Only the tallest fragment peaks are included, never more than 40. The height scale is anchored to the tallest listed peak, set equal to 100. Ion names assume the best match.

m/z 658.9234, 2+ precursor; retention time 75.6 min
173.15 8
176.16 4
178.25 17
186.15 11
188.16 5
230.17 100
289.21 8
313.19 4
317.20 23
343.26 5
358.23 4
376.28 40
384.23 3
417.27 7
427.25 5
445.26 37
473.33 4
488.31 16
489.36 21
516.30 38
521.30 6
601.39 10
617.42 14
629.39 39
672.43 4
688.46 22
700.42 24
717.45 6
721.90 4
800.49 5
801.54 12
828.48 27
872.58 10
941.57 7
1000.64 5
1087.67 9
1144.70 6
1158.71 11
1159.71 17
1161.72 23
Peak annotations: {"y1": 376.28, "y2": 489.36, "y3": 617.42, "y4": 688.46, "y5": 801.54, "y6": 872.58, "y7": 1000.64, "b1": 317.20, "b2": 445.26, "b3": 516.30, "b4": 629.39, "b5": 700.42, "b6": 828.48, "b7": 941.57, "b2-H2O": 427.25, "a1": 289.21, "a2": 417.27, "a3": 488.31, "a4": 601.39, "a5": 672.43, "a6": 800.49, "QAL internal": 313.19, "QALA internal": 384.23, "cleaved tag": 230.17}
Rank 1: [+229.1629]-SQALAQLK[+229.1629]
Probability: 0.99
Close rivals: nothing close
Bond coverage: 7 of 7; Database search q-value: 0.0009; Organism: Desulfitobacterium hafniense; Cleavage: one end was not made by the enzyme; Stretches of unproven order: none

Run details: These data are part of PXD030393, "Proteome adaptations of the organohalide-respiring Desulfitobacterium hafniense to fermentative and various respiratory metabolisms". The sample under study is from Desulfitobacterium hafniense DCB-2. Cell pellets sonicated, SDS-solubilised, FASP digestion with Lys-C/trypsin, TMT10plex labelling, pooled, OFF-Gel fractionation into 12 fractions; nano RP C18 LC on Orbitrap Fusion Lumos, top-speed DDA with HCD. Recorded for this sample: strain: DCB-2; material: cells; extract: OFF-Gel peptide fraction; fraction: 12. Enzyme used for proteolysis: trypsin. Recorded with HCD fragmentation (instrument: Orbitrap Fusion Lumos).